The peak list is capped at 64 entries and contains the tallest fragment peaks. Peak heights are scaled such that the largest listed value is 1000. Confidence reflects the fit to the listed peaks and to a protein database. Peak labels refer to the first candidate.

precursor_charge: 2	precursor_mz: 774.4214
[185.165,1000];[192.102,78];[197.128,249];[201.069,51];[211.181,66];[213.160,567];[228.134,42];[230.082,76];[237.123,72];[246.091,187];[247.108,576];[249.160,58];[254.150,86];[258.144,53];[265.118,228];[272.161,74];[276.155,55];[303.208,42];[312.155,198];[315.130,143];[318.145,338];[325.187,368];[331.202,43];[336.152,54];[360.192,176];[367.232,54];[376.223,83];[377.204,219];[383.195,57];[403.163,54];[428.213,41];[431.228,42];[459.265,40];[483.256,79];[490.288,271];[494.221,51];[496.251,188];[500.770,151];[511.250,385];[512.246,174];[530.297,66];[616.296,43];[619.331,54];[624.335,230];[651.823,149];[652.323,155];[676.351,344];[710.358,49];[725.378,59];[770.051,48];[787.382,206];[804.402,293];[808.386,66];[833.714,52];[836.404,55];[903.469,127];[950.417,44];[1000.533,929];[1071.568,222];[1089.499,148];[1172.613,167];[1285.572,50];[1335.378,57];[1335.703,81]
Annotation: y2 +EK at 276.16, y3 +T at 377.20, y4 +I at 490.29, y5 +E at 619.33, y6 +G at 676.35, y7 +Q at 804.40, y8 +V at 903.47, y9 +P at 1000.53, y9^2 at 500.77, y10 +A at 1071.57, y11 +T at 1172.61, b2 +VI at 213.16, b3 +Y at 376.22, y2-H2O at 258.14, y7-NH3 at 787.38, b4-H2O at 459.27, b5-H2O at 530.30, a2 at 185.17, internal PV at 197.13, internal VQ at 228.13, internal YT-CO at 237.12, internal YT-H2O at 247.11, internal YT at 265.12, internal QGE at 315.13, internal PVQ at 325.19, internal QGEI at 428.21, internal PVQGE at 511.25, internal PVQGEI at 624.34
Interpretation: VIYTAPVQGEITEK
Conf.: confident, 99%
PTMs: none
Precursor error: +2.6 ppm
Backbone bonds with an ion: 11 of 13
From protein: Methyltransferase type 11 domain-containing protein (LMXM_26_2000, E9AYI0)
Species: Leishmania mexicana
Observed mass: 1546.828 Da
Residues the ladder does not order: V1-I2, E13-K14

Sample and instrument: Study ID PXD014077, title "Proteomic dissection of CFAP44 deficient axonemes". Organism of origin: Leishmania mexicana MHOM/GT/2001/U1103. Sample details: strain: MHOM/GT/2001/U1103 Cas9 T7; material: flagellar skeletons (axonemes) of promastigotes; genotype: parental (Cas9 T7); extract: detergent- and salt-insoluble flagellar skeleton fraction. Proteins were digested with trypsin. Spectra were recorded on Q Exactive using HCD fragmentation.